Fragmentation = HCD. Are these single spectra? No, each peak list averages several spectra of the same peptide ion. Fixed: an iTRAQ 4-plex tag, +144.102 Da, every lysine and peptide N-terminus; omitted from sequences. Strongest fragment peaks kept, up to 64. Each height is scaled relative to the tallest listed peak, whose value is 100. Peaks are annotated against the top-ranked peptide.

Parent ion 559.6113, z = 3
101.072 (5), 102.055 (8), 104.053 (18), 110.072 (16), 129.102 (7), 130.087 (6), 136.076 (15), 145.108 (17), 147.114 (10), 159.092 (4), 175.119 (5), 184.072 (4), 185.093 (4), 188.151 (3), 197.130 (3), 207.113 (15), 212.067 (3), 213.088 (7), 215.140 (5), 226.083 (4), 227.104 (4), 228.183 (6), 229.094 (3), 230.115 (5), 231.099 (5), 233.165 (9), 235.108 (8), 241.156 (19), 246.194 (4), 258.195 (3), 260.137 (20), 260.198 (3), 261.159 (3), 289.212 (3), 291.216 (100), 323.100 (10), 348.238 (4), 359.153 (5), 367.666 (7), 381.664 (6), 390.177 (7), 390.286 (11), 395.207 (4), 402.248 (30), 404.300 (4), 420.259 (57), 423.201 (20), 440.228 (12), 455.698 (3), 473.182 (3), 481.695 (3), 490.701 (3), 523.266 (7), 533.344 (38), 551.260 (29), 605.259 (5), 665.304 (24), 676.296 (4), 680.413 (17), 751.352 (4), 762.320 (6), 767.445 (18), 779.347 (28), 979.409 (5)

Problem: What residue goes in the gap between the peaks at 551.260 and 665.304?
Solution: The peaks are 114.044 apart, matching asparagine (N) with residue mass 114.043.

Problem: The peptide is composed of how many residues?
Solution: It contains 11 residues.

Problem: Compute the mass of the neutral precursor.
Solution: Subtract 1.00728 from the m/z and multiply the result by 3: 1675.812 Da.

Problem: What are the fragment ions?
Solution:
m/z 291.216: y1+
m/z 420.259: y2+
m/z 533.344: y3+
m/z 402.248: y2-H2O+
m/z 551.260: b3+
m/z 779.347: b5+
m/z 665.304: b4+
m/z 260.137: b1+
m/z 423.201: b2+
m/z 104.053: immonium M
m/z 767.445: y5+
m/z 680.413: y4+
m/z 145.108: tag ion
m/z 136.076: immonium Y
m/z 207.113: SF-CO internal
m/z 233.165: FL-CO internal
m/z 102.055: immonium E
m/z 235.108: SF internal
m/z 523.266: a3+
m/z 762.320: b5-NH3+
m/z 979.409: b7-H2O+
m/z 101.072: immonium Q
m/z 395.207: a2+
m/z 751.352: a5+
m/z 229.094: NN internal
m/z 261.159: FL internal

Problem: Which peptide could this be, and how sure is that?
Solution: DYQNNMSFLEK (near certain, 99%)